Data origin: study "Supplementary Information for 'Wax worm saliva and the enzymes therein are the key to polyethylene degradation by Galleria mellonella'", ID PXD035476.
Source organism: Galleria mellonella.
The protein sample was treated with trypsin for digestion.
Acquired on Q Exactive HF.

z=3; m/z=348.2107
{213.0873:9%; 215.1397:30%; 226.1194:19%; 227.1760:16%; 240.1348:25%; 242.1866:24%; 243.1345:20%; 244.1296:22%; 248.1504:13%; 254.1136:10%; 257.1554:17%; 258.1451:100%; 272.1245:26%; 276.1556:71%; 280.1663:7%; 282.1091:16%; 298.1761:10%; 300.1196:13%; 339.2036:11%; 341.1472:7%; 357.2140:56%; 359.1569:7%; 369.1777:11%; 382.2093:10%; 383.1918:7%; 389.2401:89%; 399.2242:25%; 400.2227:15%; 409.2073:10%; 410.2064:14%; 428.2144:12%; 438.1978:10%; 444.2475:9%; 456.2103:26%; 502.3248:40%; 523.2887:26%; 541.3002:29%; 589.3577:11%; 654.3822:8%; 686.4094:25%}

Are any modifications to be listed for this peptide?
No, none to report.

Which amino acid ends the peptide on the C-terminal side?
K, lysine.

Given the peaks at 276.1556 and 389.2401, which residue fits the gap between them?
They sit 113.0845 apart, and that matches leucine or isoleucine (L/I) (residue mass 113.0841).

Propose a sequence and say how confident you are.
LKDPSLLEK 99%

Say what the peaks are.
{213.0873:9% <internal DP>; 215.1397:30% <internal LE-CO>; 226.1194:19% <?>; 227.1760:16% <internal LL>; 240.1348:25% <?>; 242.1866:24% <b2>; 243.1345:20% <internal LE>; 244.1296:22% <internal KD>; 248.1504:13% <?>; 254.1136:10% <?>; 257.1554:17% <?>; 258.1451:100% <y2-H2O>; 272.1245:26% <?>; 276.1556:71% <y2>; 280.1663:7% <internal PSL-H2O>; 282.1091:16% <internal DPS-H2O>; 298.1761:10% <internal PSL>; 300.1196:13% <internal DPS>; 339.2036:11% <b3-H2O>; 341.1472:7% <?>; 357.2140:56% <b3>; 359.1569:7% <?>; 369.1777:11% <?>; 382.2093:10% <?>; 383.1918:7% <?>; 389.2401:89% <y3>; 399.2242:25% <?>; 400.2227:15% <?>; 409.2073:10% <?>; 410.2064:14% <?>; 428.2144:12% <internal KDPS>; 438.1978:10% <?>; 444.2475:9% <?>; 456.2103:26% <?>; 502.3248:40% <y4>; 523.2887:26% <b5-H2O>; 541.3002:29% <b5>; 589.3577:11% <y5>; 654.3822:8% <b6>; 686.4094:25% <y6>}

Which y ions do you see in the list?
y2, y3, y4, y5 and y6.

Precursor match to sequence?
We calculate m/z 348.2096, so the error is +3.1 ppm.

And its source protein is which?
Alaserpin isoform X2 (LOC113511617, A0A6J1WJX6), residues 267 to 275; it is shared, with other genes numbering 1.

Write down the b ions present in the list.
b2, b3, b5 and b6.